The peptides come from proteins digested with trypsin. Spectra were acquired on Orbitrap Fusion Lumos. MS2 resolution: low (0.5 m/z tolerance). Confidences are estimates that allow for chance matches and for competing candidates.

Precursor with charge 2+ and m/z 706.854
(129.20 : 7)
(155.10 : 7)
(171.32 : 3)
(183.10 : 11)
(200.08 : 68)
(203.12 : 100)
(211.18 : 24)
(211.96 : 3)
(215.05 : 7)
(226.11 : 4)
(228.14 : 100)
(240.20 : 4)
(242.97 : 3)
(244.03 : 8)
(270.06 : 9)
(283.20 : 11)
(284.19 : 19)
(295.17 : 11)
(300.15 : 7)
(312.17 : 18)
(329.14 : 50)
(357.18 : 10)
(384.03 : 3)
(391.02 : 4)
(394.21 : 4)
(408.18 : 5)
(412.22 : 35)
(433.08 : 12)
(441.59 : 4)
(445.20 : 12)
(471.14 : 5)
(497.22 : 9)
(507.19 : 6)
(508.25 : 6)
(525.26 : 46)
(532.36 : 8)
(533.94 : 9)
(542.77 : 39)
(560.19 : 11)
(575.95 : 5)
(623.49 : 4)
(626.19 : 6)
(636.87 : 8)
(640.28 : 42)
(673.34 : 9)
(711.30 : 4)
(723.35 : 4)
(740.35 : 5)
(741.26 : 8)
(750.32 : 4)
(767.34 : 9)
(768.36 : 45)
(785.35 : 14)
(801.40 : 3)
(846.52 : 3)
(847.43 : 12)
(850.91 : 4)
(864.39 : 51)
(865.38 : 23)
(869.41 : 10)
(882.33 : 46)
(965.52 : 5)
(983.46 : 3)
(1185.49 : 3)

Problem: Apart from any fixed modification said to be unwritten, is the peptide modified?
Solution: No, there is none to report.

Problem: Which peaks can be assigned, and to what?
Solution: y2 (203.12), y4 (445.20), y5 (560.19), y6 (673.34), y7 (801.40), y10^2 (542.77), y11 (1185.49), b2 (228.14), b3 (329.14), b7 (740.35), y3-17 (300.15), y10-18^2 (533.94), b2-17 (211.18), b3-17 (312.17), b4-18 (408.18), b7-17 (723.35), a2 (200.08)

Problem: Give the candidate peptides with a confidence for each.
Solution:
  NLTPGEQIDKNPS | 0.99

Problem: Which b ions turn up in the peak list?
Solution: b2, b3 and b7.

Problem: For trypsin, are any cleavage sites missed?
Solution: The number of missed sites is 1: after K10.

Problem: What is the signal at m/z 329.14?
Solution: Assignment for m/z 329.14: b3, i.e. the first 3 residues (NLT), charge 1+.

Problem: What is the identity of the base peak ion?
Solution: m/z: 228.14 | Ion: b2 | Description: the first 2 residues (NL), charge 1+